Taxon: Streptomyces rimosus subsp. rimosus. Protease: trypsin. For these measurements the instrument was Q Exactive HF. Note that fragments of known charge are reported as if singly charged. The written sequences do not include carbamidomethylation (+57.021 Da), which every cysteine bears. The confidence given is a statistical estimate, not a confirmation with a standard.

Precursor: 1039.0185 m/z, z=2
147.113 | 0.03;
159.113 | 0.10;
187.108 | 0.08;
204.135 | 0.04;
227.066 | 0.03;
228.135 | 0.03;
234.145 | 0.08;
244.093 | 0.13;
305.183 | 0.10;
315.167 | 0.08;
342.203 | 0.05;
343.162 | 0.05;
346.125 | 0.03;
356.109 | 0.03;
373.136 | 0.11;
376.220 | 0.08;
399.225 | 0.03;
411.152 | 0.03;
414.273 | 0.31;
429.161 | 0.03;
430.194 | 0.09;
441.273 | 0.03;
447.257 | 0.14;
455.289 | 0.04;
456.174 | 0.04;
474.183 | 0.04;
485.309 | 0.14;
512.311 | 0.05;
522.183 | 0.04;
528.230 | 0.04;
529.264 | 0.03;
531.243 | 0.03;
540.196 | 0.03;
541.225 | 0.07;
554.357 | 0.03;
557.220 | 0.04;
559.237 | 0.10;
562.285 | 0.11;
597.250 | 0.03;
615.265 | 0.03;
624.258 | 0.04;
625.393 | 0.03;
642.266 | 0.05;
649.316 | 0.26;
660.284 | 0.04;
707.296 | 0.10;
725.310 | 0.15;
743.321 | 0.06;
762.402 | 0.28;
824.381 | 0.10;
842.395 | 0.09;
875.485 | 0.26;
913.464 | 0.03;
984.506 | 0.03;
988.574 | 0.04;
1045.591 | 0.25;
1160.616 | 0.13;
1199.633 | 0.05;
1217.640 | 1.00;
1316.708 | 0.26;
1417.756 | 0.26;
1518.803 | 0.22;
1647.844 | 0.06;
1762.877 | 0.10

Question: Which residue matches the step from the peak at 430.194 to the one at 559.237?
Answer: Measured gap 129.043 versus residue mass 129.043: a match to glutamate (E).

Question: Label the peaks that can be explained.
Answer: y1 +K (147.113); y2 +S (234.145); y3 +A (305.183); y4 +A (376.220); y5 +A (447.257); y6 +D (562.285); y7 +S (649.316); y8 +L (762.402); y9 +I (875.485); y10 +I (988.574); y11 +G (1045.591); y12 +D (1160.616); y13 +G (1217.640); y14 +V (1316.708); y15 +T (1417.756); y16 +T (1518.803); y17 +E (1647.844); y18 +D (1762.877); b2 +SV (187.108); b3 +Q (315.167); b4 +D (430.194); b5 +E (559.237); b6 +T (660.284); y13-H2O (1199.633); b5-H2O (541.225); b7-H2O (743.321); b8-H2O (842.395); a2 (159.113); a5 (531.243); internal-VQ (228.135); internal-QD (244.093); internal-VQD (343.162); internal-DET (346.125); internal-QDE (373.136); internal-DGII (399.225); internal-QDET (474.183)

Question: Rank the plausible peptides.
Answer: SVQDETTVGDGIILSDAAASK
Est. probability: 99%

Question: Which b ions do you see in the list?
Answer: b2, b3, b4, b5 and b6.

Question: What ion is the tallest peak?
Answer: The ion y13 gives the peak at m/z 1217.640; it corresponds to the last 13 residues (GDGIILSDAAASK), charge 1+.

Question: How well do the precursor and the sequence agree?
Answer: A theoretical m/z of 1039.0184 puts the error at +0.1 ppm.

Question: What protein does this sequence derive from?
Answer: Iron-sulfur cluster insertion protein ErpA (erpA, A0ABY3Z8F4), residues 2 to 22.